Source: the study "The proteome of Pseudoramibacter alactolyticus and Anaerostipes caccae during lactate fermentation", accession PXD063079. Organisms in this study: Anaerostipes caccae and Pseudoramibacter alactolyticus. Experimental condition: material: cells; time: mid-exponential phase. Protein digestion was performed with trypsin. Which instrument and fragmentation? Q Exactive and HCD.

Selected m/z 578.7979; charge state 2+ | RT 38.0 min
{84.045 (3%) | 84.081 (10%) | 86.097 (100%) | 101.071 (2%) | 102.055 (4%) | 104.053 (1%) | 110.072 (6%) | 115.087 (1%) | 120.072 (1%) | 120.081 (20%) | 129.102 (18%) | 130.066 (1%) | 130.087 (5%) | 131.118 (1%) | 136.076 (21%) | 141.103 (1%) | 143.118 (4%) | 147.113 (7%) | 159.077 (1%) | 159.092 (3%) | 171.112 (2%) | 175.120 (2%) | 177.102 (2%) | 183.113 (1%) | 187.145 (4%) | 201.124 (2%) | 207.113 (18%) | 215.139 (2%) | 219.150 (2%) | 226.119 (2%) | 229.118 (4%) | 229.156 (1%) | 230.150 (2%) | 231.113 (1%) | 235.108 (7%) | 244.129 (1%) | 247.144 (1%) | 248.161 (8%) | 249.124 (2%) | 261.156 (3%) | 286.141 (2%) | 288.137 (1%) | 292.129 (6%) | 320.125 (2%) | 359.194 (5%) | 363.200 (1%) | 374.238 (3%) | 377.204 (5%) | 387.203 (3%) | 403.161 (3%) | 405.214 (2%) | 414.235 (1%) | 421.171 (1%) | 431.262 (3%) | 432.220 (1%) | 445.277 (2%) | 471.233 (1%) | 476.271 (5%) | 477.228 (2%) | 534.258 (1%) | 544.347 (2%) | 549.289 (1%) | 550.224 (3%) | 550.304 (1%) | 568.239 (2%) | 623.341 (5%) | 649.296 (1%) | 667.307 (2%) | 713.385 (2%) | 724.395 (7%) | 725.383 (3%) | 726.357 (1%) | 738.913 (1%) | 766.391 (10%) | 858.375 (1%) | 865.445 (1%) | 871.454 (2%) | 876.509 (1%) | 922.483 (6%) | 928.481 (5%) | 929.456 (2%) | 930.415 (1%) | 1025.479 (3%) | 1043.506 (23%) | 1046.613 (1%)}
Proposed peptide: AYGVGMFGLNK
Match probability: 99%
PTMs: none | Elemental formula: C53H81N13O14S | Calculated mass: 1155.5747 Da | Share of listed intensity explained: 59% | Backbone bonds with an ion: 7 of 10 | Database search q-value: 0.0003 | Measured neutral mass: 1155.581 Da | Stretches of unproven order: A1-Y2, G5-F7
Peak assignments: imm K-NH3 84.081 | imm L/I 86.097 | imm M 104.053 | imm F 120.081 | y1-H2O 129.102 | y1-NH3 130.087 | imm Y 136.076 | int. GL-CO 143.118 | y1 147.113 | int. GL 171.112 | a2 207.113 | b2 235.108 | y2-NH3 244.129 | y2 261.156 | int. VGM 288.137 | b3 292.129 | y3 374.238 | y4-NH3 414.235 | y4 431.262 | y7 766.391 | y9 922.483